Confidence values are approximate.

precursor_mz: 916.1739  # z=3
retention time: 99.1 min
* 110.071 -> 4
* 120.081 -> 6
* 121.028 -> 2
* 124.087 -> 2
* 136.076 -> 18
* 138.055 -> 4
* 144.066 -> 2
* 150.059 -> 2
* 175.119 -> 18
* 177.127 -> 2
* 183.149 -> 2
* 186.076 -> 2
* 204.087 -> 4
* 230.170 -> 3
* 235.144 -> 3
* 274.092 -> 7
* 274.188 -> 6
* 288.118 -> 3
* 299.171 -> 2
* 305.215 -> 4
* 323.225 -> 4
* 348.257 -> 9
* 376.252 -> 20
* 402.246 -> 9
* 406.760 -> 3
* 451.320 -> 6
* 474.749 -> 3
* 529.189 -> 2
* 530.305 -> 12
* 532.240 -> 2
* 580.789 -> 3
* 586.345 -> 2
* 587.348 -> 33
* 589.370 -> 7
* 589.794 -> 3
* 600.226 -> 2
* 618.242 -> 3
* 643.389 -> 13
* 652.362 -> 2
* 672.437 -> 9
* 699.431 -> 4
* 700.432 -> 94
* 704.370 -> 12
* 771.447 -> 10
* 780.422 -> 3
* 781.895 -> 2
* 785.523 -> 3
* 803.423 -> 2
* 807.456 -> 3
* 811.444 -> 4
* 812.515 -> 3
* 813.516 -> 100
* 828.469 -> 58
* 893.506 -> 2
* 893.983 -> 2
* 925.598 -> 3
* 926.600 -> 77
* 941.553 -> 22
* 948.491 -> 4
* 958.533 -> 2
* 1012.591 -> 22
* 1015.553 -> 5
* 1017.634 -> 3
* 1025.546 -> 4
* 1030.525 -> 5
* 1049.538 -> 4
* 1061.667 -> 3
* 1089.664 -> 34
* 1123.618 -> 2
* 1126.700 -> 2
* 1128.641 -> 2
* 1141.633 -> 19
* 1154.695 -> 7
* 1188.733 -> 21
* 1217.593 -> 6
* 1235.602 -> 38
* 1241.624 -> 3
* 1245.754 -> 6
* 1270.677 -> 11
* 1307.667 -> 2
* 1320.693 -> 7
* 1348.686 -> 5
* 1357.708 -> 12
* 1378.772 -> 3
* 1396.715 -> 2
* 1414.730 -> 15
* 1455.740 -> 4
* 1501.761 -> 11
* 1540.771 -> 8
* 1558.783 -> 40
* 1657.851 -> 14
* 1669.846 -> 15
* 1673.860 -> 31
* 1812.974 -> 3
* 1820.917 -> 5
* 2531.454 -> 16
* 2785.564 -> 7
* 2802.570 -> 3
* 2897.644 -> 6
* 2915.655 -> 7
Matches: {"[+304.2071]-APNILLYVGSGSEEALGQLQQVR": 0.99}
Modified residues: a TMTpro tag on the N-terminus | Chemical formula: C115[13C]7H201N31[15N]2O38 | Monoisotopic mass: 2745.4986 Da | Matched intensity: 70% | Cleavages seen: 21 of 22 | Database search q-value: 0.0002
Peak labels: 136.076 is Imm-Y, 175.119 is y1, 274.188 is y2, 299.171 is internal LGQ, 305.215 is intact tag, 348.257 is a1, 376.252 is b1, 402.246 is y3, 530.305 is y4, 587.348 is b3, 643.389 is y5, 672.437 is a4, 700.432 is b4, 771.447 is y6, 785.523 is a5, 811.444 is y7-NH3, 813.516 is b5, 828.469 is y7, 926.600 is b6, 941.553 is y8, 1012.591 is y9, 1061.667 is a7, 1089.664 is b7, 1123.618 is y10-H2O, 1141.633 is y10, 1188.733 is b8, 1245.754 is b9, 1270.677 is y11, 1357.708 is y12, 1396.715 is y13-H2O, 1414.730 is y13, 1501.761 is y14, 1540.771 is y15-H2O, 1558.783 is y15, 1657.851 is y16, 1820.917 is y17

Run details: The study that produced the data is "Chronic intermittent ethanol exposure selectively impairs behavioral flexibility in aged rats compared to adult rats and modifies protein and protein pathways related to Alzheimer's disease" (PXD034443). In terms of species, the sample is from Rattus norvegicus. Sample details: material: hippocampus; time: young adult (8 weeks old at start); tmt mix: ethanol gavage and water gavage rats; fraction: 10. Enzyme: trypsin. Tandem mass spectra were obtained on Q Exactive HF.